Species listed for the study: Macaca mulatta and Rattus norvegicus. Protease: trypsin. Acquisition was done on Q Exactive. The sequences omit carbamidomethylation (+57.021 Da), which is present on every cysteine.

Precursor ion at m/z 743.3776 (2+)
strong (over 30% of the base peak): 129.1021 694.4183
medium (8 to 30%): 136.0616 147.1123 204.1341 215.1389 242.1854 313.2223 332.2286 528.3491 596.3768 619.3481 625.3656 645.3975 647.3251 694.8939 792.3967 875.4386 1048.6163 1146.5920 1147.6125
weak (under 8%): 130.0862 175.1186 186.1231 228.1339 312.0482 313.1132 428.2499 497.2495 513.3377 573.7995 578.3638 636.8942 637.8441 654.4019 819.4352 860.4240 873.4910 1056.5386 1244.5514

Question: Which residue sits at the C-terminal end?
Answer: K = lysine.

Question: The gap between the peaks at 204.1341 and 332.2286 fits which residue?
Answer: The spacing comes out at 128.0945. That corresponds to lysine (K), residue mass 128.0950.

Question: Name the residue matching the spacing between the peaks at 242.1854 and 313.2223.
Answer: gap=71.0369; residue=alanine (A); residue mass=71.0371

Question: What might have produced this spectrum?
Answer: LKATVT[+79.9663]PS[+79.9663]PVKGK
Match confidence: very strong

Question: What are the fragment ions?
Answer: y1-H2O 129.10, y1-NH3 130.09, y1 147.11, y2-H2O 186.12, y2 204.13, b2 242.19, b3 313.22, y3 332.23, b5 513.34, y5 528.35, y11-H3PO4++ 573.80, b6-H3PO4 596.38, y12-H3PO4++ 637.84, y7-H3PO4 694.42, y7 792.40, b8-H3PO4 860.42, y8-H3PO4 875.44, b10-H3PO4 1056.54, y11-H3PO4 1146.59

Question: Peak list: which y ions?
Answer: y1, y2, y3, y5 and y7.

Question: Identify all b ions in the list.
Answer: b2, b3 and b5.

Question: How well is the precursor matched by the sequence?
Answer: The calculated value is m/z 743.3775, and the resulting error is +0.1 ppm.

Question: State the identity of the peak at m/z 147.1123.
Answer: The peak at m/z 147.1123 comes from y1, that is, the last residue (K), charge 1+.